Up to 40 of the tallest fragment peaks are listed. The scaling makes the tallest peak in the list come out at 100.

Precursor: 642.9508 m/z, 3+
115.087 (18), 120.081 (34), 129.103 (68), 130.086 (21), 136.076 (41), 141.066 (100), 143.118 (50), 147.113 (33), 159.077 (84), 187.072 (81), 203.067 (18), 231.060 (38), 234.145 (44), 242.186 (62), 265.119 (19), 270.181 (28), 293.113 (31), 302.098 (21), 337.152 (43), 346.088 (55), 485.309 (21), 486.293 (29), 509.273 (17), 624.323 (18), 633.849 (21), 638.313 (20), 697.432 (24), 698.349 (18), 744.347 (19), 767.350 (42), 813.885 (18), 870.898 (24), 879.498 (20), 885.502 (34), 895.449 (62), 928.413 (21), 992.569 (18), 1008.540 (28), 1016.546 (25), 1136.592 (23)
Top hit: ADDDDMQQIKEEFQSK, 99%
Modifications: none
Molecular formula: C79H123N21O33S
Monoisotopic mass: 1925.8313 Da
Intensity explained: 60%
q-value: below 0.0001
Order taken from the database: M6-Q7, F13-Q14
Interpreted peaks: 120.081 imm. F, 129.103 y(1)-H2O, 130.086 y(1)-NH3, 147.113 y(1), 159.077 a(2), 187.072 b(2), 203.067 int(DD-CO), 231.060 int(DD), 234.145 y(2), 242.186 int(IK), 302.098 b(3), 346.088 int(DDD), 509.273 y(4), 624.323 y(10)-NH3 2+, 638.313 y(5), 698.349 y(11) 2+, 767.350 y(6), 870.898 y(14) 2+, 895.449 y(7), 928.413 y(15) 2+, 1008.540 y(8), 1136.592 y(9)

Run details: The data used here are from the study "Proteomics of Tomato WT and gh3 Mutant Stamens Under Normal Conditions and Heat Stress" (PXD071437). The sample was obtained from Solanum lycopersicum. Sample conditions: strain: Micro-Tom; material: stamens from 10 mm floral buds. Proteins were cut into peptides with trypsin. Measured on Q Exactive.